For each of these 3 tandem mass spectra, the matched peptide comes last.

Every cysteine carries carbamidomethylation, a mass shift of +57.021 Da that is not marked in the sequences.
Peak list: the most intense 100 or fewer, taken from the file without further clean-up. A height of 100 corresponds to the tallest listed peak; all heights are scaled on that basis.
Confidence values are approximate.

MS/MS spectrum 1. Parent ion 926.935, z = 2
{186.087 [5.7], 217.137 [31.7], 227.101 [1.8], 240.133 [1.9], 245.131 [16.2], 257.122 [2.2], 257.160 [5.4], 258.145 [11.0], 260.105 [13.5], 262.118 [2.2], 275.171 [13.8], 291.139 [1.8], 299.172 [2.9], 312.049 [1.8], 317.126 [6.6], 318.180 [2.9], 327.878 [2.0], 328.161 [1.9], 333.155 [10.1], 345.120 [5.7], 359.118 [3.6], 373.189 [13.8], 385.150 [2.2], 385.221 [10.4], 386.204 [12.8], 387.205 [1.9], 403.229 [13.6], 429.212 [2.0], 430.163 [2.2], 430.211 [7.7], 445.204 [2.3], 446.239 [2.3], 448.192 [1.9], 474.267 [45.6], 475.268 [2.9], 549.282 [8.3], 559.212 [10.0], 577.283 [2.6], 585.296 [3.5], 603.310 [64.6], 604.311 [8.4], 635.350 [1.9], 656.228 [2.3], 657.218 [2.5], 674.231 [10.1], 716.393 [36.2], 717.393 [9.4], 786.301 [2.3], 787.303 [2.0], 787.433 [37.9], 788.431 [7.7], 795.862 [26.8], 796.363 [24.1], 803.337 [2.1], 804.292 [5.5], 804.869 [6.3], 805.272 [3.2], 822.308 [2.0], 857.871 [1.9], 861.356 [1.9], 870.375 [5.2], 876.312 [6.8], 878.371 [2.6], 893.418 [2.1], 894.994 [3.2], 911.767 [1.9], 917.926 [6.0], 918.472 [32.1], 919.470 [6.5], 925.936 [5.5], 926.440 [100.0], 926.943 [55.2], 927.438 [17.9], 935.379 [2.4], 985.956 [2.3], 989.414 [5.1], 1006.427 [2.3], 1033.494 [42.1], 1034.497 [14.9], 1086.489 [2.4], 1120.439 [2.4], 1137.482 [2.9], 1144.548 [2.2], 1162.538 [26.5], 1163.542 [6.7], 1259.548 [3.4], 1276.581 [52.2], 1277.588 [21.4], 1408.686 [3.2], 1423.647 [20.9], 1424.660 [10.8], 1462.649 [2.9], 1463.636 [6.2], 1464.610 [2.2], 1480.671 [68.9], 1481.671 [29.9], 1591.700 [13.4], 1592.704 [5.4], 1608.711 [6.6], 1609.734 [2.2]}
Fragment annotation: 275.171 y2 +QK, 403.229 y3 +Q, 474.267 y4 +A, 603.310 y5 +E, 716.393 y6 +I, 787.433 y7 +A, 918.472 y8 +M, 1033.494 y9 +D, 1162.538 y10 +E, 1276.581 y11 +N, 1423.647 y12 +F, 1480.671 y13 +G, 1608.711 y14 +Q, 804.869 y14²⁺, 245.131 b2 +LM, 373.189 b3 +Q, 430.211 b4 +G, 577.283 b5 +F, 1137.482 b10, 257.160 y2-H2O, 258.145 y2-NH3, 385.221 y3-H2O, 386.204 y3-NH3, 585.296 y5-H2O, 1259.548 y11-NH3, 1462.649 y13-H2O, 1463.636 y13-NH3, 1591.700 y14-NH3, 795.862 y14-H2O²⁺, 803.337 b7-NH3, 1120.439 b10-NH3, 217.137 a2, 549.282 a5, 917.926 precursor-H2O²⁺, 186.087 QG internal, 257.122 QQ internal, 260.105 MQ internal, 262.118 FN internal, 317.126 MQG internal, 328.161 AQQ internal, 333.155 QGF internal, 359.118 NED internal, 387.205 y3-NH3 13C, 475.268 y4 13C, 604.311 y5 13C, 717.393 y6 13C, 788.431 y7 13C, 796.363 y14-H2O²⁺ 13C, 919.470 y8 13C, 1034.497 y9 13C, 1163.542 y10 13C, 1277.588 y11 13C, 1424.660 y12 13C, 1481.671 y13 13C, 1592.704 y14-NH3 13C
Plausible peptides: {"LMQGFNEDMAIEAQQK": "very strong, 99%"}

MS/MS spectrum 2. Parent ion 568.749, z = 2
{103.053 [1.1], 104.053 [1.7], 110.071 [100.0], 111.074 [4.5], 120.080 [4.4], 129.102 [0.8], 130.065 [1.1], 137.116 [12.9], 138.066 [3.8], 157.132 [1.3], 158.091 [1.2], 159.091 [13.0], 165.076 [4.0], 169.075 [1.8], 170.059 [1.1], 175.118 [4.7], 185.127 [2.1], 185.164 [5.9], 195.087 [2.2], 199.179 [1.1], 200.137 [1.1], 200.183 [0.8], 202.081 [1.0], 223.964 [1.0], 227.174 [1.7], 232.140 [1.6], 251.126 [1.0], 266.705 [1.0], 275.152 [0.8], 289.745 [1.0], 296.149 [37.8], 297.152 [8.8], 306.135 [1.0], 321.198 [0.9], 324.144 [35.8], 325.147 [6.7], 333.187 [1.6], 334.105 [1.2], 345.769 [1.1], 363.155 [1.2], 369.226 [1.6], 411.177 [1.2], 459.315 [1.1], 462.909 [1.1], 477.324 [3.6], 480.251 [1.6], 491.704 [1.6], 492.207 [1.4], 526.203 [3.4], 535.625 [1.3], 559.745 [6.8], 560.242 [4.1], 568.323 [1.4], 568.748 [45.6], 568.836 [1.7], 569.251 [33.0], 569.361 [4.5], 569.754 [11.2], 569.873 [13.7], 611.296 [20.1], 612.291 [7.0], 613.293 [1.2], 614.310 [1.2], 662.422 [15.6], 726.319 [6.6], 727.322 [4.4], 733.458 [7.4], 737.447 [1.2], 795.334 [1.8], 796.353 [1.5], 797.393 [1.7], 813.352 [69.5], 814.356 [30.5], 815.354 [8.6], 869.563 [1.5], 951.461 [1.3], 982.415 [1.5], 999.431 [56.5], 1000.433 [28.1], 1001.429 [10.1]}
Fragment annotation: 175.118 y1 +R, 232.140 y2 +G, 333.187 y3 +T, 480.251 y4 +F, 611.296 y5 +M, 726.319 y6 +D, 813.352 y7 +S, 999.431 y8 +W, 324.144 b2 +HW, 411.177 b3 +S, 526.203 b4 +D, 158.091 y1-NH3, 795.334 y7-H2O, 982.415 y8-NH3, 491.704 y8-NH3²⁺, 306.135 b2-H2O, 296.149 a2, 559.745 precursor-H2O²⁺, 568.748 precursor²⁺, 334.105 SDM internal, 104.053 imm. M, 110.071 imm. H, 120.080 imm. F, 159.091 imm. W, 111.074 imm. H 13C, 297.152 a2 13C, 325.147 b2 13C, 492.207 y8-NH3²⁺ 13C, 560.242 precursor-H2O²⁺ 13C, 569.251 precursor²⁺ 13C, 569.754 precursor²⁺ 13C2, 727.322 y6 13C, 814.356 y7 13C, 815.354 y7 13C2, 1000.433 y8 13C, 1001.429 y8 13C2
Plausible peptides: {"HWSDMFTGR": "very strong, 99%"}

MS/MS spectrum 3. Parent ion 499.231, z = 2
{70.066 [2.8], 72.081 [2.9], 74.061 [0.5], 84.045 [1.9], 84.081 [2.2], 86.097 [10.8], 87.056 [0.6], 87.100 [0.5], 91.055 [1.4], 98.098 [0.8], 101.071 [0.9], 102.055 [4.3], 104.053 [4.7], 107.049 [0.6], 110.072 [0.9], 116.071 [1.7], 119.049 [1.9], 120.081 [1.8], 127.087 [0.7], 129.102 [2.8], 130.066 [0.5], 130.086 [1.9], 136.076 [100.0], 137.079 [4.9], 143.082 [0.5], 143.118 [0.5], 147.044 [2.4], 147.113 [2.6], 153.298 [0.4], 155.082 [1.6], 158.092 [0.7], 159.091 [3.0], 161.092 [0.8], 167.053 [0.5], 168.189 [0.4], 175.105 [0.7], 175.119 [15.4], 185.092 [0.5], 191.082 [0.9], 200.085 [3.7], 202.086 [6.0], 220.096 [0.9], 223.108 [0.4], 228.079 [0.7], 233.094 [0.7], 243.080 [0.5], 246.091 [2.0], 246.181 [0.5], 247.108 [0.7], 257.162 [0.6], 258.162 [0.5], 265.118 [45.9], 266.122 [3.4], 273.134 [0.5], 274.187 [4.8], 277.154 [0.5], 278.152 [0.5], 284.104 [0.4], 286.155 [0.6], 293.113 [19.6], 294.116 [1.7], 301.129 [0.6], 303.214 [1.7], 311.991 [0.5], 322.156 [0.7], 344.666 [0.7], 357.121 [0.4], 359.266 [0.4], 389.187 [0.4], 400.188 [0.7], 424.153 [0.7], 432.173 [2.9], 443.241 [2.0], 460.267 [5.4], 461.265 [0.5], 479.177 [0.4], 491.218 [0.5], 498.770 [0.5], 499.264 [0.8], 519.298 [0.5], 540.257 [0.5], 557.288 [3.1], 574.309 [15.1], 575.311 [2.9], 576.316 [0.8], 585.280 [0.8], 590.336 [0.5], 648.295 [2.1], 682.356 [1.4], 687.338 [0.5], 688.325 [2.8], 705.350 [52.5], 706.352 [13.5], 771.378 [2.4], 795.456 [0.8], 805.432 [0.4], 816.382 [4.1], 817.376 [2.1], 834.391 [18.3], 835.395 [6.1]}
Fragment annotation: 175.119 y1 +R, 274.187 y2 +V, 460.267 y3 +W, 574.309 y4 +N, 705.350 y5 +M, 834.391 y6 +E, 293.113 b2 +YE, 424.153 b3 +M, 158.092 y1-NH3, 257.162 y2-NH3, 443.241 y3-NH3, 557.288 y4-NH3, 688.325 y5-NH3, 344.666 y5-NH3²⁺, 816.382 y6-H2O, 265.118 a2, 246.091 MN internal, 258.162 WV-CO internal, 273.134 NW-CO internal, 286.155 WV internal, 301.129 NW internal, 432.173 MNW internal, 72.081 imm. V, 84.045 imm. E-H2O, 87.056 imm. N, 102.055 imm. E, 104.053 imm. M, 136.076 imm. Y, 159.091 imm. W, 137.079 imm. Y 13C, 266.122 a2 13C, 294.116 b2 13C, 575.311 y4 13C, 576.316 y4 13C2, 706.352 y5 13C, 835.395 y6 13C
Plausible peptides: {"YEMNWVR": "very strong, 99%"}

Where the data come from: Species: Homo sapiens. Ion dissociation was performed by HCD.